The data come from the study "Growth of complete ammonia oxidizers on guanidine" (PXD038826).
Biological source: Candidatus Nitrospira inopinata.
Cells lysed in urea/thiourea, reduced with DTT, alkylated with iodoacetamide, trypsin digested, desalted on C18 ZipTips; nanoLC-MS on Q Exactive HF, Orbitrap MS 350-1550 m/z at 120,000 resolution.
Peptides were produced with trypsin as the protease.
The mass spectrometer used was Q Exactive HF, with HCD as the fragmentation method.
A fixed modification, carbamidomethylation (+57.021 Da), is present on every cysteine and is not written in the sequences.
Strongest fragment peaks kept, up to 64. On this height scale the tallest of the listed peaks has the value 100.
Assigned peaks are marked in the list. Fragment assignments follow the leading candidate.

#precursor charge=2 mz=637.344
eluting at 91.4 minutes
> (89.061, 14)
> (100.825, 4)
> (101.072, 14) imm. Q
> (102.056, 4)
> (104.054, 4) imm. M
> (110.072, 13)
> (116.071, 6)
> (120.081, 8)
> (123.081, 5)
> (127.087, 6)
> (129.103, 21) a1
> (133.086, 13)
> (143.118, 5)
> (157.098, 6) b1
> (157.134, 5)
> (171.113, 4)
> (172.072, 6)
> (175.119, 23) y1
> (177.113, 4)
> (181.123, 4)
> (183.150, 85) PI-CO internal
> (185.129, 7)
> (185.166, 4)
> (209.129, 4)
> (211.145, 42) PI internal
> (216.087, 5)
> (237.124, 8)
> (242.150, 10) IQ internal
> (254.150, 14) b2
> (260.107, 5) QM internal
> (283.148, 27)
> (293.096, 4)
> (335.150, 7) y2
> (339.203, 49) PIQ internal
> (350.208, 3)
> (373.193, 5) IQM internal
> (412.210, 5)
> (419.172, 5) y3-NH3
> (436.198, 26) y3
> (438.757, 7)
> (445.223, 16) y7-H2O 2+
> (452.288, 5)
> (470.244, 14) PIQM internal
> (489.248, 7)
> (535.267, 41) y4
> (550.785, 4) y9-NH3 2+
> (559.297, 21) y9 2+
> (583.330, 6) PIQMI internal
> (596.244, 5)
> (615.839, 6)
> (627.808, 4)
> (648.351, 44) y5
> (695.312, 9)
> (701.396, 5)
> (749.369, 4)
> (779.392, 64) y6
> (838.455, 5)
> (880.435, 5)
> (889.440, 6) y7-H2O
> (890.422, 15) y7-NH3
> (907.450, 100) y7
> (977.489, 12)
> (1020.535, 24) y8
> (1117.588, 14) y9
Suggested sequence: [Carbamyl]-LPIQMIVTCR
Confidence in the match: probable, 85%
Also possible: another sequence or form - unlikely, 15%
Modifications: carbamylation on the N-terminus
Matched intensity: 74%
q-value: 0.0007
Taxon: Candidatus Nitrospira
Measured neutral mass: 1272.673 Da
Order not shown by the fragments: none